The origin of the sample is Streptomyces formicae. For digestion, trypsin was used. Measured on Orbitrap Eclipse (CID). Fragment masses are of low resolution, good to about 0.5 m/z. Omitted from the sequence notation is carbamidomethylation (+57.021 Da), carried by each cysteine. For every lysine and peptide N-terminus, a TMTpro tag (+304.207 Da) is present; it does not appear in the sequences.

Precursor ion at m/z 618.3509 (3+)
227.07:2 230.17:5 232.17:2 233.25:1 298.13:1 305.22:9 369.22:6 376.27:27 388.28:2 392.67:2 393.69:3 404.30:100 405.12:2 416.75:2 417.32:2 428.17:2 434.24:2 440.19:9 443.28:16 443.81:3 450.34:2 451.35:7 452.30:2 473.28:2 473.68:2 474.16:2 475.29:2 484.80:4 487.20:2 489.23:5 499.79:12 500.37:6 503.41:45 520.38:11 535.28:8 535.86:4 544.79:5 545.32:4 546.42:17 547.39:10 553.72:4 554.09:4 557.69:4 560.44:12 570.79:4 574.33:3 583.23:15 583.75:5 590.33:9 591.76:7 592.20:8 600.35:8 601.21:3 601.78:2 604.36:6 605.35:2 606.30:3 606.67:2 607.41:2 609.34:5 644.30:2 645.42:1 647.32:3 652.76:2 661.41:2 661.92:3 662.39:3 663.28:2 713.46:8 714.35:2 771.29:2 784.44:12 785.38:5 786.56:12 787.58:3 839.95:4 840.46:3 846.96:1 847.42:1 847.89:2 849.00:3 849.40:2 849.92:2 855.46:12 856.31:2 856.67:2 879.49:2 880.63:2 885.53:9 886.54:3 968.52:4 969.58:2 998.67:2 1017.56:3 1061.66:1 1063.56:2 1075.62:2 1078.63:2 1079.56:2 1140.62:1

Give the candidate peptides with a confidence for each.
AIAPEVLAACIAGHR
Conf.: confident

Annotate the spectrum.
y3+ = 369.22, b1+ = 376.27, y4+ = 440.19, b6++ = 443.28, y9++ = 484.80, b7++ = 499.79, b8++ or y5-H2O+ = 535.28, b3+ = 560.44, y12++ = 647.32, y6+ = 713.46, y6+ isotope = 714.35, y7+ = 784.44, y7+ isotope = 785.38, b5+ = 786.56, b5+ isotope = 787.58, b14++ = 839.95, y8+ = 855.46, y8+ isotope = 856.31, b6+ = 885.53, b6+ isotope = 886.54, y9+ = 968.52, y9+ isotope = 969.58, b7+ = 998.67

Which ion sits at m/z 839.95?
m/z 839.95 represents b14++, namely the first 14 residues (AIAPEVLAACIAGH), charge 2+.

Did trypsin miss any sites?
No missed sites.